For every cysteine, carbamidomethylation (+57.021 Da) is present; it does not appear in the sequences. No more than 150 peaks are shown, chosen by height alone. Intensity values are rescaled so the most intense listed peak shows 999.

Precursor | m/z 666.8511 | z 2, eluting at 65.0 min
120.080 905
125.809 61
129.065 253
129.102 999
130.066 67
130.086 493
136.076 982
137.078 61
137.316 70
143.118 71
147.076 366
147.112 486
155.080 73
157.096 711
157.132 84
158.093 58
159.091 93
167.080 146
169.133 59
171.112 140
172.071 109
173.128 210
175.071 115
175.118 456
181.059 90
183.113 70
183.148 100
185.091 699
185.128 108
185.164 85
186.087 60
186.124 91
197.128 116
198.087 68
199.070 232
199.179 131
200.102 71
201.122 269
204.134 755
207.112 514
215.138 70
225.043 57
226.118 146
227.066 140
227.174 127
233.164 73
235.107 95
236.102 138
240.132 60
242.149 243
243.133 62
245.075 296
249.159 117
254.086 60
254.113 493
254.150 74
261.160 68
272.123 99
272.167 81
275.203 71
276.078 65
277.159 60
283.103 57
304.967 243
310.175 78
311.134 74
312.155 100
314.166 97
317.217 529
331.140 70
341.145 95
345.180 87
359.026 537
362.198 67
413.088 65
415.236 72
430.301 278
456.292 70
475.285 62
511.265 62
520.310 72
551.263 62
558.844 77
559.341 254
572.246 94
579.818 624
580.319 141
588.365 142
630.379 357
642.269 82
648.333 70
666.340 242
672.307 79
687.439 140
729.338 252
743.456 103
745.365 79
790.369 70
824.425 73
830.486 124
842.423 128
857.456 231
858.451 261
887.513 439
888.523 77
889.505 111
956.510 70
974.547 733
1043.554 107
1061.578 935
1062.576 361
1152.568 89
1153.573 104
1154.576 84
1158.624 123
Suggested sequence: SSPSSGSLAELLGK, 0.99
PTMs: none | Formula: C56H97N15O22 | Calculated mass: 1331.6933 Da | Mass error: -4.2 ppm | Explained intensity: 40% | Cleavages seen: 12 of 13 | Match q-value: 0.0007 | Observed mass: 1331.688 Da | Residues the ladder does not order: none
Ions assigned: 129.10 [y_1-H2O] | 130.09 [y_1-NH3] | 147.08 [a_2] | 147.11 [y_1] | 175.07 [b_2] | 186.12 [y_2-H2O] | 204.13 [y_2] | 254.11 [b_3-H2O] | 272.12 [b_3] | 317.22 [y_3] | 341.15 [b_4-H2O] | 430.30 [y_4] | 559.34 [y_5] | 579.82 [y_12++] | 580.32 [y_12++ 13C] | 630.38 [y_6] | 743.46 [y_7] | 830.49 [y_8] | 887.51 [y_9] | 888.52 [y_9 13C] | 974.55 [y_10] | 1061.58 [y_11] | 1062.58 [y_11 13C] | 1158.62 [y_12]

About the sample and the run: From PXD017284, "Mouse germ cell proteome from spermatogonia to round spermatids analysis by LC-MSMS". Source species: Mus musculus. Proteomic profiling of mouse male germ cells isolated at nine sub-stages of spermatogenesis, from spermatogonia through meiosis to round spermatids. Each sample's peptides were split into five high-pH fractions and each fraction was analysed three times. Sample conditions: material: male germ cells; fraction: fraction 3. Enzymatic digestion was performed using trypsin. The instrument in this experiment was Q Exactive HF; ions were fragmented by HCD.